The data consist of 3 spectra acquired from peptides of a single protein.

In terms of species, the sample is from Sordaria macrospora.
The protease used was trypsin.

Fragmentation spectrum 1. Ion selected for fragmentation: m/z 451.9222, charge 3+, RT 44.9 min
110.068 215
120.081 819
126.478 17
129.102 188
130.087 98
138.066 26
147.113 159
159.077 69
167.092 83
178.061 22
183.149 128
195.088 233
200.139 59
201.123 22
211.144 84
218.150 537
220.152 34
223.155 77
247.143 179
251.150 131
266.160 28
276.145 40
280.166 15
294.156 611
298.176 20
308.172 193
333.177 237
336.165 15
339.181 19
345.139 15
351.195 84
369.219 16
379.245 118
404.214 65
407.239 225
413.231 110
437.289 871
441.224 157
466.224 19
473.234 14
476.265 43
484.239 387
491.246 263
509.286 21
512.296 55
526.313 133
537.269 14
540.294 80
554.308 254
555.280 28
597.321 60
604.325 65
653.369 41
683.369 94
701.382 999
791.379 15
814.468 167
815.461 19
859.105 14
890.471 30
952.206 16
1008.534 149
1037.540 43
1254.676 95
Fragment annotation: 147.113 [y1], 218.150 [y2], 333.177 [y3], 167.092 [y3^2], 404.214 [y4], 491.246 [y5], 604.325 [y6], 701.382 [y7], 351.195 [y7^2], 814.468 [y8], 476.265 [y9^2], 1008.534 [y10], 554.308 [y11^2], 1254.676 [y12], 247.143 [b2], 540.294 [b5], 653.369 [b6], 129.102 [y1-H2O], 130.087 [y1-NH3], 200.139 [y2-H2O], 201.123 [y2-NH3], 473.234 [y5-H2O], 294.156 [y6-NH3^2], 683.369 [y7-H2O], 512.296 [a5], 159.077 [int(SA)], 183.149 [int(LP-CO)], 195.088 [int(GH)], 211.144 [int(LP)], 223.155 [int(HL-CO)], 251.150 [int(HL)], 280.166 [int(PIS-H2O)], 298.176 [int(PIS)], 308.172 [int(GHL)], 345.139 [int(SAN[Deamidated]A)], 407.239 [int(VGHL)], 441.224 [int(FVGH)], 484.239 [int(PISAN[Deamidated])], 555.280 [int(PISAN[Deamidated]A)], 120.081 [Imm-F]
Best hit: VFVGHLPISAN[Deamidated]AK
Confidence in the match: confident, 99%

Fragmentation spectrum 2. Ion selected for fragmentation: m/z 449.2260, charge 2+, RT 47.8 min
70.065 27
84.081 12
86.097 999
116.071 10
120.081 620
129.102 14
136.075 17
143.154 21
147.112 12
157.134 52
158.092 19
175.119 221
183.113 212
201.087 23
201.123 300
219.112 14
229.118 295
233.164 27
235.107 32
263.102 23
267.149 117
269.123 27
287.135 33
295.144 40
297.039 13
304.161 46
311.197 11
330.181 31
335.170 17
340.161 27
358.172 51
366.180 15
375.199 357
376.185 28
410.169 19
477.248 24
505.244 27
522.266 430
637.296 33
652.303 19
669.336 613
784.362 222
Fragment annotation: 175.119 [y1], 304.161 [y2], 375.199 [y3], 522.266 [y4], 669.336 [y5], 335.170 [y5^2], 784.362 [y6], 229.118 [b2], 376.185 [b3], 158.092 [y1-NH3], 287.135 [y2-NH3], 652.303 [y5-NH3], 358.172 [b3-H2O], 505.244 [b4-H2O], 201.123 [a2], 201.087 [int(AE)], 219.112 [int(FA)], 235.107 [int(DF-CO)], 263.102 [int(DF)], 267.149 [int(FF-CO)], 295.144 [int(FF)], 366.180 [int(FFA)], 410.169 [int(DFF)], 86.097 [Imm-L/I], 120.081 [Imm-F]
Best hit: LDFFAER
Confidence in the match: confident, 99%

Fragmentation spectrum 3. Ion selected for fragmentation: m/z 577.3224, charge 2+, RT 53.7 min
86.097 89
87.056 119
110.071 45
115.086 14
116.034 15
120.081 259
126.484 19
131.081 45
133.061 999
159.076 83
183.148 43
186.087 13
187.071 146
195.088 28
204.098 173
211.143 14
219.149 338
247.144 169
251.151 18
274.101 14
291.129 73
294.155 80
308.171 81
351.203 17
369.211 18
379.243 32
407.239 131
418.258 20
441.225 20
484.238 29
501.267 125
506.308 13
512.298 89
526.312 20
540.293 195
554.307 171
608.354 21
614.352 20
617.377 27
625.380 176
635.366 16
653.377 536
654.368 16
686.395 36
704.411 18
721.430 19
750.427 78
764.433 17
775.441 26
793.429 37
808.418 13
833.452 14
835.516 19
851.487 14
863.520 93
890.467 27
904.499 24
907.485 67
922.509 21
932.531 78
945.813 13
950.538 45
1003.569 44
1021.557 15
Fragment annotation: 133.061 [y1], 204.098 [y2], 291.129 [y3], 501.267 [y5], 614.352 [y6], 808.418 [y8], 907.485 [y9], 247.144 [b2], 540.293 [b5], 653.377 [b6], 750.427 [b7], 863.520 [b8], 950.538 [b9], 116.034 [y1-NH3], 186.087 [y2-H2O], 187.071 [y2-NH3], 274.101 [y3-NH3], 484.238 [y5-NH3], 890.467 [y9-NH3], 635.366 [b6-H2O], 932.531 [b9-H2O], 1003.569 [b10-H2O], 219.149 [a2], 512.298 [a5], 625.380 [a6], 835.516 [a8], 131.081 [int(SA-CO)], 159.076 [int(SA)], 183.148 [int(LP-CO)], 195.088 [int(GH)], 211.143 [int(LP)], 251.151 [int(HL)], 294.155 [int(VGH)], 308.171 [int(GHL)], 369.211 [int(PISA)], 407.239 [int(VGHL)], 441.225 [int(FVGH)], 86.097 [Imm-L/I], 87.056 [Imm-N], 110.071 [Imm-H], 120.081 [Imm-F]
Best hit: VFVGHLPISAN
Confidence in the match: confident, 99%

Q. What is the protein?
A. Alanine--tRNA ligase (ALA1, A0A8S8ZG11).

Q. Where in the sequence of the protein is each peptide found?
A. LDFFAER (158-164), VFVGHLPISAN (992-1002), VFVGHLPISANAK (992-1004).

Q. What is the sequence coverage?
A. 2%, that is 20 of 1102 residues.